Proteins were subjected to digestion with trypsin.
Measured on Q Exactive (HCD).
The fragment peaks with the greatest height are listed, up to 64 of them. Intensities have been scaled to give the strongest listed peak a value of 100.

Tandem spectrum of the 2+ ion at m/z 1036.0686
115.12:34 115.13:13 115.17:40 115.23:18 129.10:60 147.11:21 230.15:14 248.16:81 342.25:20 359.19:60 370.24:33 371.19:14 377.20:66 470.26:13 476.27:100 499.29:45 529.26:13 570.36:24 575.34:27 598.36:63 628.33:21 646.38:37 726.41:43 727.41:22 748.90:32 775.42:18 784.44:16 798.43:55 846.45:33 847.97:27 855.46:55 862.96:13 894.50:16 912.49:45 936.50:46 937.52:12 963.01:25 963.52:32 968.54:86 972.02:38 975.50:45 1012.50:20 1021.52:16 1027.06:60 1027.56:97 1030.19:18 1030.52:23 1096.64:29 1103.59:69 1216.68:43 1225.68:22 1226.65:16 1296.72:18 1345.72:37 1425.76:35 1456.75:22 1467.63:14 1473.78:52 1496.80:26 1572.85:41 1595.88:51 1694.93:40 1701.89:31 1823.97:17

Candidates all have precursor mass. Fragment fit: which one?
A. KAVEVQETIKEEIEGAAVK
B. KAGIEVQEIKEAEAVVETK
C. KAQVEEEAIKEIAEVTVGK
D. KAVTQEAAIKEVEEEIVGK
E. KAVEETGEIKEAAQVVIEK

B fits best.

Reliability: confident
Peak labels: [(129.10, "y_1-H2O+"), (147.11, "y_1+"), (230.15, "y_2-H2O+"), (248.16, "y_2+"), (342.25, "a_4+"), (359.19, "y_3-H2O+"), (370.24, "b_4+"), (371.19, "int. QEI"), (377.20, "y_3+"), (470.26, "int. IEVQ"), (476.27, "y_4+"), (499.29, "b_5+"), (570.36, "a_6+"), (575.34, "y_5+"), (598.36, "b_6+"), (646.38, "y_6+"), (726.41, "b_7+"), (748.90, "b_14++"), (775.42, "y_7+"), (798.43, "b_15++"), (846.45, "y_8+"), (847.97, "b_16++"), (855.46, "b_8+"), (912.49, "b_17++"), (936.50, "y_17++"), (963.01, "b_18++"), (963.52, "b_18++ M+1"), (968.54, "b_9+"), (972.02, "y_18++"), (975.50, "y_9+"), (1027.06, "precursor-H2O++"), (1027.56, "precursor-H2O++ M+1"), (1096.64, "b_10+"), (1103.59, "y_10+"), (1216.68, "y_11+"), (1225.68, "b_11+"), (1296.72, "b_12+"), (1345.72, "y_12+"), (1425.76, "b_13+"), (1456.75, "y_13-NH3+"), (1473.78, "y_13+"), (1496.80, "b_14+"), (1572.85, "y_14+"), (1595.88, "b_15+"), (1694.93, "b_16+"), (1701.89, "y_15+"), (1823.97, "b_17+")]